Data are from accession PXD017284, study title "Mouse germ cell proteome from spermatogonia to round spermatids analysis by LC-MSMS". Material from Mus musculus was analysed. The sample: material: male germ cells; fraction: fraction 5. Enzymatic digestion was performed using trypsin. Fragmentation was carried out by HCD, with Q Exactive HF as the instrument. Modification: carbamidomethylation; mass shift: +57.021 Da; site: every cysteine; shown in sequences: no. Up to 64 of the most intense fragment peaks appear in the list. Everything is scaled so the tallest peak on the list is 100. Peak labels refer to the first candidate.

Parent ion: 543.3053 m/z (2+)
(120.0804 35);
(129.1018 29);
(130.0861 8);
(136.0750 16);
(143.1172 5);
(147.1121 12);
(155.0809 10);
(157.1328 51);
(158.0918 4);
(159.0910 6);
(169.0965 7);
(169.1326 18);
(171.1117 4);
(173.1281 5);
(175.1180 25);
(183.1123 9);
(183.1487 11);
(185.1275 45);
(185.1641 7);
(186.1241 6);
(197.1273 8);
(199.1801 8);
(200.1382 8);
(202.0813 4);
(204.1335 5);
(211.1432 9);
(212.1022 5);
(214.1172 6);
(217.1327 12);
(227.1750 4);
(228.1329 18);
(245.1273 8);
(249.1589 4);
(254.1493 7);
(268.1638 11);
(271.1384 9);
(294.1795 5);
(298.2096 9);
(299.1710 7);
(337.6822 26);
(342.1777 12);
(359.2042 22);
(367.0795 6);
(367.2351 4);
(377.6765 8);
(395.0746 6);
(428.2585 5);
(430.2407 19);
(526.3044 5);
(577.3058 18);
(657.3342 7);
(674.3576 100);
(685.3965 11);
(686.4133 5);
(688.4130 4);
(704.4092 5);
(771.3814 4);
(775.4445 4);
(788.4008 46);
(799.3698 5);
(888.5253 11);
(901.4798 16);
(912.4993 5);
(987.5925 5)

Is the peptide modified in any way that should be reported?
Nope.

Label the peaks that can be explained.
y1 175.12
y3 359.20
y4 430.24
y5 577.31
y6 674.36
y6^2 337.68
y7 788.40
y8 901.48
b2 185.13
b3 298.21
y1-NH3 158.09
y3-NH3 342.18
y6-NH3 657.33
y7-NH3 771.38
a2 157.13
int AP 169.10
int LI-CO 199.18
int IN-CO 200.14
int NP 212.10
int PF-CO 217.13
int LI 227.18
int IN 228.13
int PF 245.13
imm(F) 120.08

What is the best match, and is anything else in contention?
{"ALINPFAPSR": 0.99}

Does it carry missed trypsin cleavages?
Missed cleavages: none.

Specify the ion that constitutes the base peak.
The ion observed at m/z 674.3576 is y6. It represents the last 6 residues (PFAPSR), charge 1+.

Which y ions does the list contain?
y1, y3, y4, y5, y6, y7 and y8.

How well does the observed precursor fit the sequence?
Calculation gives m/z 543.3087, hence an error of -6.3 ppm.